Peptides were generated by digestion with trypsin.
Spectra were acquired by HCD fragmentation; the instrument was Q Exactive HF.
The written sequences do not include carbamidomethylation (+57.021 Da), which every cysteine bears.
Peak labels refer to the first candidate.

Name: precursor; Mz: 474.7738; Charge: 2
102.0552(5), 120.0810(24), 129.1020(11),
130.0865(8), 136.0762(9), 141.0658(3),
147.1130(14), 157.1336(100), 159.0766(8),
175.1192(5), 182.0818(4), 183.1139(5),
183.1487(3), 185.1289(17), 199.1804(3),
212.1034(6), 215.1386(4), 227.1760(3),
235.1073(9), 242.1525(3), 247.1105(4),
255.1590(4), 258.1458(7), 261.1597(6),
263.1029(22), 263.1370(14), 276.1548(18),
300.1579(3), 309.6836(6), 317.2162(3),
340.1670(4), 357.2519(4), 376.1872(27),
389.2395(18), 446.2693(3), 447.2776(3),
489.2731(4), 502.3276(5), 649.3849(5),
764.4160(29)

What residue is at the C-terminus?
K (lysine).

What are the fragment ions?
y1 +K 147.1130, y2 +E 276.1548, y3 +I 389.2395, y4 +I 502.3276, y5 +F 649.3849, y6 +D 764.4160, b2 +AI 185.1289, b3 +D 300.1579, y1-H2O 129.1020, y1-NH3 130.0865, y2-H2O 258.1458, a2 157.1336, int(II-CO) 199.1804, int(II) 227.1760, int(DF-CO) 235.1073, int(FI) 261.1597, int(DF) 263.1029, int(IDF) 376.1872, int(IDFI) 489.2731, Imm-E 102.0552, Imm-F 120.0810

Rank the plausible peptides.
1. AIDFIIEK, 99%

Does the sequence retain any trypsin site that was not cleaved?
No, none.

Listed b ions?
b2 and b3.

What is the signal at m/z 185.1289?
Assignment for m/z 185.1289: b2, i.e. the first 2 residues (AI), charge 1+.